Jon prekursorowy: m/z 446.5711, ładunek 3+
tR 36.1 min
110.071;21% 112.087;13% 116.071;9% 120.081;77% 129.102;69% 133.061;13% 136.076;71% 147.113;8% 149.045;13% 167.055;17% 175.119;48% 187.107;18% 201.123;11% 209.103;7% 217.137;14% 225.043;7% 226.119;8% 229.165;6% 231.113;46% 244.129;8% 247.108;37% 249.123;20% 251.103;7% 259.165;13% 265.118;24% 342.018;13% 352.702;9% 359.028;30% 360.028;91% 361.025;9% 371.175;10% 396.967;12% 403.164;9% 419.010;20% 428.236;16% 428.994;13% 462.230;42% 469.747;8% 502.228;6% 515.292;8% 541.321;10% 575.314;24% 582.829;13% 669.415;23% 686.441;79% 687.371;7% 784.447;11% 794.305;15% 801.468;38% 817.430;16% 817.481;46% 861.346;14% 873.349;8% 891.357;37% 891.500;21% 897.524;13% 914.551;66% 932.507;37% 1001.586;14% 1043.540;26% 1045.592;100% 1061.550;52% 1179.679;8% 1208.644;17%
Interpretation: EYMLDKINRR
Assignment confidence: 99%
Calculated mass: 1336.6922 Da; Error: -0.5 ppm; Intensity explained: 34%; Bonds covered: 6 of 9; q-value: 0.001; Source protein: Translocating chain-associated membrane protein 1 (TRAM1, Q15629); Protein positions: 99-108; Observed mass: 1336.691 Da; Order taken from the database: K6-R9
Peak annotations:
110.071;21%[?] 112.087;13%[Imm-R-NH3] 116.071;9%[?] 120.081;77%[?] 129.102;69%[?] 133.061;13%[?] 136.076;71%[Imm-Y] 147.113;8%[?] 149.045;13%[?] 167.055;17%[?] 175.119;48%[y1] 187.107;18%[?] 201.123;11%[?] 209.103;7%[?] 217.137;14%[?] 225.043;7%[?] 226.119;8%[?] 229.165;6%[?] 231.113;46%[?] 244.129;8%[?] 247.108;37%[?] 249.123;20%[?] 251.103;7%[?] 259.165;13%[?] 265.118;24%[a2] 342.018;13%[?] 352.702;9%[?] 359.028;30%[?] 360.028;91%[?] 361.025;9%[?] 371.175;10%[?] 396.967;12%[?] 403.164;9%[?] 419.010;20%[?] 428.236;16%[y3-NH3] 428.994;13%[?] 462.230;42%[?] 469.747;8%[?] 502.228;6%[?] 515.292;8%[?] 541.321;10%[y4-NH3] 575.314;24%[?] 582.829;13%[?] 669.415;23%[y5-NH3] 686.441;79%[y5] 687.371;7%[?] 784.447;11%[y6-NH3] 794.305;15%[?] 801.468;38%[y6] 817.430;16%[?] 817.481;46%[?] 861.346;14%[?] 873.349;8%[?] 891.357;37%[?] 891.500;21%[?] 897.524;13%[y7-NH3] 914.551;66%[y7] 932.507;37%[?] 1001.586;14%[?] 1043.540;26%[?] 1045.592;100%[y8] 1061.550;52%[?] 1179.679;8%[?] 1208.644;17%[y9]

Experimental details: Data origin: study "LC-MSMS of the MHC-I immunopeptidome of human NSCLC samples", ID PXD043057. Organism of origin: Homo sapiens. Sample conditions: material: lung tumor tissue; clinical group: non-small cell lung carcinoma; extract: MHC class I immunoprecipitation (W6/32), eluted peptides. Digestion: none; peptides measured without protease treatment. Data acquired on orbitrap.